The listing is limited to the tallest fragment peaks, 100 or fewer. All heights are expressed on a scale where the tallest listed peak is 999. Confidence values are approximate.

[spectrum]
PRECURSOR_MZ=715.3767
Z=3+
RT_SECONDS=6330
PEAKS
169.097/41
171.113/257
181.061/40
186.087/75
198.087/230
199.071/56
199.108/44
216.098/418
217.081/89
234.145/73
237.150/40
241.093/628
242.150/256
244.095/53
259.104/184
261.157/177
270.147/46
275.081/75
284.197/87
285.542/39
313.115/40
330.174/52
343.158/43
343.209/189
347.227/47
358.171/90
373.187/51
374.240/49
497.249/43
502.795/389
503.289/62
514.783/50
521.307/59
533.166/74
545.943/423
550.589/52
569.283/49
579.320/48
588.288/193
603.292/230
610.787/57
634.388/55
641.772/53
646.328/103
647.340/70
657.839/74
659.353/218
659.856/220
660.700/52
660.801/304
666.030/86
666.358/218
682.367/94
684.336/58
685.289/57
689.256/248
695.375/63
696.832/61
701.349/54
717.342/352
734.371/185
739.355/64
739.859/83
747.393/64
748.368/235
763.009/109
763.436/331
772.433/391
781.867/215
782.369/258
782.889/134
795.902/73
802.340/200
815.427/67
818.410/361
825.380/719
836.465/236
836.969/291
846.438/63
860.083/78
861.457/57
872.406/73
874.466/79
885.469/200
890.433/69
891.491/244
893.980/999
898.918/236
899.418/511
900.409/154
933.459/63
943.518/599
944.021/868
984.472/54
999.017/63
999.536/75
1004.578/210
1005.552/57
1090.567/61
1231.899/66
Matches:
#1 (carb)-SQVDQLLNISLREEELSK (confidence 99%)
Precursor mass error: -1.8 ppm | Explained intensity: 35% | Bond coverage: 8 of 17 | Protein match: Zinc finger protein 106 (ZNF106, Q9H2Y7) | Position in protein: 1048-1065 | Order not fixed by the main ion series: S1-Q2, N8-I9, S10-E15, S17-K18
Labelled peaks: 234.145 -> y2; 241.093 -> b2-H2O; 259.104 -> b2; 330.174 -> a3; 343.158 -> int. QVD; 347.227 -> y3; 358.171 -> b3; 588.288 -> y5-NH3; 659.353 -> y11++; 659.856 -> y11++ isotope; 763.436 -> y13-H2O++; 772.433 -> y13++; 836.465 -> y14++; 836.969 -> y14++ isotope; 885.469 -> y15-NH3++; 893.980 -> y15++; 943.518 -> y16++; 944.021 -> y16++ isotope; 999.017 -> y17-NH3++; 1090.567 -> y9

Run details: The sample derives from Homo sapiens. The sample: strain: U2OS; treatment: hydroxyurea; time: 24 h; extract: His10-SUMO-2 conjugate purification (denaturing). Enzyme: trypsin. The fragmentation method was HCD.